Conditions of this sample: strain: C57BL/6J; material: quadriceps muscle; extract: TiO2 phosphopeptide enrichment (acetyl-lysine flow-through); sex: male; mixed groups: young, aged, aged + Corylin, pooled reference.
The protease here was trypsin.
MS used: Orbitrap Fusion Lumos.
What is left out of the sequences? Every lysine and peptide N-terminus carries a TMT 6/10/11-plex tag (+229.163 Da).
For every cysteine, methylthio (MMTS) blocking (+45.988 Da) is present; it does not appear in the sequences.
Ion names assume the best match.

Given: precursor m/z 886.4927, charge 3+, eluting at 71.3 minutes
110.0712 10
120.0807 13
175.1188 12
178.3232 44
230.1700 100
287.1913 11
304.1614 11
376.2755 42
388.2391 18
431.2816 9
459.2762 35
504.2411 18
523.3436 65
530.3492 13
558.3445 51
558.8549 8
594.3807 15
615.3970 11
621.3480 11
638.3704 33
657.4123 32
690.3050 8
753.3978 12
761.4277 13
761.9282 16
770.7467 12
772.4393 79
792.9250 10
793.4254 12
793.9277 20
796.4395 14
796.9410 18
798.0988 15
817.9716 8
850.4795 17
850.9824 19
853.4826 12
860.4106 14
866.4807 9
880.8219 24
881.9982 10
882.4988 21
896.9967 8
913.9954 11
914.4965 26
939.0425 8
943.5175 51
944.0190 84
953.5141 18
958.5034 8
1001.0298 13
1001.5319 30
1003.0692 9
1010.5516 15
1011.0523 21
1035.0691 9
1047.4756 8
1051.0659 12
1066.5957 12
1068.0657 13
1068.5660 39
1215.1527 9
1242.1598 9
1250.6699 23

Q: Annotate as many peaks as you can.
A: 230.1700 [tag ion] | 944.0190 [y12++ M+1] | 772.4393 [b6] | 523.3436 [y2] | 943.5175 [y12++] | 558.3445 [b4] | 376.2755 [y1] | 459.2762 [b3] | 638.3704 [y3] | 657.4123 [b5] | 1001.5319 [y13++ M+1] | 880.8219 [precursor-NH3+++] | 1011.0523 [b15++ M+1] | 850.9824 [y10++ M+1] | 388.2391 [b2] | 796.9410 [b11++ M+1] | 953.5141 [y6] | 850.4795 [y10++] | 1010.5516 [b15++] | 796.4395 [b11++] | 1068.0657 [b16++] | 1001.0298 [y13++] | 120.0807 [F immonium] | 530.3492 [a4] | 753.3978 [y4] | 1066.5957 [y7] | 621.3480 [y3-NH3] | 287.1913 [b1] | 431.2816 [a3] | 866.4807 [y5] | 958.5034 [b8]

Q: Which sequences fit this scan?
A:
#1 GTAVVN[+0.9840]GEFKELSLDDFK | high, 99%

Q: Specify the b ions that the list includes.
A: b1, b2, b3, b4, b5, b6, b8, b11, b15 and b16.

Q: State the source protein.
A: Thioredoxin-dependent peroxide reductase, mitochondrial (Prdx3, P20108), residues 75 to 92 (shared; other genes: 1).

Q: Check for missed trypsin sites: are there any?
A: Number missed: 1, directly after K10.